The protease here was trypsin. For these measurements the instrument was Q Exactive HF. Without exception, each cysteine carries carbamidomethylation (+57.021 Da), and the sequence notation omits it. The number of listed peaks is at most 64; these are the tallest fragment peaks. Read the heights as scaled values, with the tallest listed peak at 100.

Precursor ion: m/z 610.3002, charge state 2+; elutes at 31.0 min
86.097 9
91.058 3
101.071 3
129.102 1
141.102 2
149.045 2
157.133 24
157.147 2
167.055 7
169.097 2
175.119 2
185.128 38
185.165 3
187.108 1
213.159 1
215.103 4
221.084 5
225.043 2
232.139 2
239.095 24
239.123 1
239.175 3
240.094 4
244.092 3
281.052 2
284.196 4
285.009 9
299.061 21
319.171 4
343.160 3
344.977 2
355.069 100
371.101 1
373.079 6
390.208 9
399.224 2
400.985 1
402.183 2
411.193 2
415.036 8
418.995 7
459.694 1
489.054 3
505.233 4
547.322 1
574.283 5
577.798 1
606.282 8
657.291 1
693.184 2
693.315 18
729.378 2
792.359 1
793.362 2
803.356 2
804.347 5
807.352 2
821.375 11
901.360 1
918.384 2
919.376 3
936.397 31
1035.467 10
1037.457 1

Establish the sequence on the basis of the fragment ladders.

From precursor m/z 610.3002 and charge 2+, the neutral mass comes to 1218.586 Da.

y ions, from the C-terminus, starting at water plus a proton (19.018):
y1 175.119: +156.101 = R
y2 232.139: +57.020 = G
y3 319.171: +87.032 = S
y4 390.208: +71.037 = A
y5 505.233: +115.025 = D
y6 606.282: +101.049 = T
y7 693.315: +87.033 = S
y8 821.375: +128.060 = Q
y9 936.397: +115.022 = D
y10 1035.467: +99.070 = V
Last y -> MH+ (whole peptide): 184.13 = tentatively A + L/I, order unknown

b series | from N-terminus | start H+ (1.007):
b2 185.128: +184.121 = tentatively A + L/I, order unknown
b3 284.196: +99.068 = V
b4 399.224: +115.028 = D

Together the steps give [gap 184.121]VDQSTDASGR, with each open stretch written as its mass.

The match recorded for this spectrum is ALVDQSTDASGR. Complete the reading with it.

184.121 Da is AL, whose residues add up to 184.121.
Peptide mass: 1218.584 Da (calculated).

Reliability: 99%
Marked peaks: 175.119: y1, 232.139: y2, 319.171: y3, 390.208: y4, 505.233: y5, 606.282: y6, 693.315: y7, 821.375: y8, 411.193: y8^2, 936.397: y9, 1035.467: y10, 185.128: b2, 284.196: b3, 399.224: b4, 803.356: y8-18, 804.347: y8-17, 402.183: y8-18^2, 918.384: y9-18, 919.376: y9-17, 459.694: y9-18^2, 157.133: a2, 185.165: int. LV-28, 187.108: int. VD-28, 213.159: int. LV, 215.103: int. VD, 244.092: int. DQ, 343.160: int. VDQ, 86.097: imm. L/I, 101.071: imm. Q